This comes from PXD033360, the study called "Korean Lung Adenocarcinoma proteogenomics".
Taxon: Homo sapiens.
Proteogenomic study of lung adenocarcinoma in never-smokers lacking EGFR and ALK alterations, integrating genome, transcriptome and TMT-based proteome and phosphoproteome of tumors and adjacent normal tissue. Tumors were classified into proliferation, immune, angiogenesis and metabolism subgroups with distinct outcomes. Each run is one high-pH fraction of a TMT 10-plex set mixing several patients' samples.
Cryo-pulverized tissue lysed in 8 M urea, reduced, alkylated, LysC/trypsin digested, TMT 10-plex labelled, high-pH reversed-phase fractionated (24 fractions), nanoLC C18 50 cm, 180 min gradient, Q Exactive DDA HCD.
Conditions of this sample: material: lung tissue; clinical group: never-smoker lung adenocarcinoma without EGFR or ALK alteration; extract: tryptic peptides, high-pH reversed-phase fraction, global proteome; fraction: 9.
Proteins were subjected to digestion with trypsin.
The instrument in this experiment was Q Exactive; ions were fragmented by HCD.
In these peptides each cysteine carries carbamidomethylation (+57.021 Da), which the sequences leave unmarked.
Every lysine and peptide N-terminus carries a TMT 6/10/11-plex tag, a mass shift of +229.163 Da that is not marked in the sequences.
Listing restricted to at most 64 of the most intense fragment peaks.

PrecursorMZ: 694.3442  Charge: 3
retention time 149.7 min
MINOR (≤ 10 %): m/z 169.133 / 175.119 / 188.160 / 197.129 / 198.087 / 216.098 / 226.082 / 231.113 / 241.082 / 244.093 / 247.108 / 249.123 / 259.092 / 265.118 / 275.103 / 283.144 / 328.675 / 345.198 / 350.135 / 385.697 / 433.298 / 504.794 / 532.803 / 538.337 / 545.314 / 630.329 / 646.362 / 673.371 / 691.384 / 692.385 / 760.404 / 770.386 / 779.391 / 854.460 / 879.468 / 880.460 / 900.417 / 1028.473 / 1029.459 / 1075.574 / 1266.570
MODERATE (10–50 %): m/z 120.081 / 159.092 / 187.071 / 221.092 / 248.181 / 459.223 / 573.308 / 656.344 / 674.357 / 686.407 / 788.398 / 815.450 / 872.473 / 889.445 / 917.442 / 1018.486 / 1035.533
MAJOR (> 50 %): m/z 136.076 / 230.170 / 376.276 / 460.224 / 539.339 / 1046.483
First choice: DDITNEEYGEFYK
Chance of being right: 99%
PTMs: only the fixed ones; Chemical formula: C88[13C]8H139N17[15N]2O32; Monoisotopic mass: 2080.0043 Da; Share of listed intensity explained: 84%; Backbone bonds with an ion: 12 of 12; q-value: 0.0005; Organism: Homo sapiens; Measured neutral mass: 2080.011 Da
Peak identities:
376.276: y1 +K
539.339: y2 +Y
686.407: y3 +F
815.450: y4 +E
872.473: y5 +G
1035.533: y6 +Y
345.198: b1 +D
460.224: b2 +D
573.308: b3 +I
674.357: b4 +T
788.398: b5 +N
917.442: b6 +E
1046.483: b7 +E
1266.570: b9 +YG
854.460: y5-H2O
656.344: b4-H2O
770.386: b5-H2O
900.417: b6-NH3
1028.473: b7-H2O
1029.459: b7-NH3
545.314: a3
646.362: a4
760.404: a5
889.445: a6
1018.486: a7
187.071: int(GE)
198.087: int(TN-H2O)
216.098: int(TN)
221.092: int(YG)
226.082: int(NE-H2O)
241.082: int(EE-H2O)
244.093: int(NE)
259.092: int(EE)
350.135: int(EYG)
120.081: imm. F
136.076: imm. Y
230.170: whole tag